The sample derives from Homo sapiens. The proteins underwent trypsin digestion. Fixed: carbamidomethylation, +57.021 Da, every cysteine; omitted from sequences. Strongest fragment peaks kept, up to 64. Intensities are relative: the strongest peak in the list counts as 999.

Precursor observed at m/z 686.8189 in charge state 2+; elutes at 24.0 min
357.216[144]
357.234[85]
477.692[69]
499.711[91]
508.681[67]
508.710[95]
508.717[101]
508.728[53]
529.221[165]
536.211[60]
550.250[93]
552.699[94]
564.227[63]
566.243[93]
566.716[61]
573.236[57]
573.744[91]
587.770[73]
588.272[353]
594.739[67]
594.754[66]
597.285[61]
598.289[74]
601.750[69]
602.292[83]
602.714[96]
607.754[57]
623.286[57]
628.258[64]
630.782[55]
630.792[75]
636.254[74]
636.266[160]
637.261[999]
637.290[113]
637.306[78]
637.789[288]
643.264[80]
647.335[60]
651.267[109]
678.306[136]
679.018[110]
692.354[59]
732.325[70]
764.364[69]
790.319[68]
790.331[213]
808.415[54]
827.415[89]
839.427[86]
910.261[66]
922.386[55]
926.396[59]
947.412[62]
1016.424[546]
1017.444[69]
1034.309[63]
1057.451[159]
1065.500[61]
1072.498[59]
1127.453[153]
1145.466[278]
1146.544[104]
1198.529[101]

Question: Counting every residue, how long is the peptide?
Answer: 10 amino acid residues.

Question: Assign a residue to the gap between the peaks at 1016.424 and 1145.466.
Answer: Gap of 129.042 observed, consistent with residue mass 129.043 for glutamate (E).

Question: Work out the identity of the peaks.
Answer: 357.216 b3, 499.711 y7-H2O^2+, 508.717 y7^2+, 564.227 y8-H2O^2+, 573.236 y8^2+, 637.290 y9^2+, 678.306 precursor-NH3^2+, 790.331 y5, 808.415 b7, 1016.424 y7, 1127.453 y8-H2O, 1145.466 y8, 1198.529 b9

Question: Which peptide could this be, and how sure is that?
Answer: VKEPEPQY[+79.9663]FR (secure, 99%)

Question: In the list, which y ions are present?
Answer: y5, y7, y8 and y9.

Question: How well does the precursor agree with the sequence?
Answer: Compared with the calculated m/z (686.8185), the error amounts to +0.6 ppm.

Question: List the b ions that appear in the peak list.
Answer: b3, b7 and b9.

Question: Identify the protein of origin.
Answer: Histone-lysine N-methyltransferase 2D (KMT2D, O14686), residues 1577 to 1586.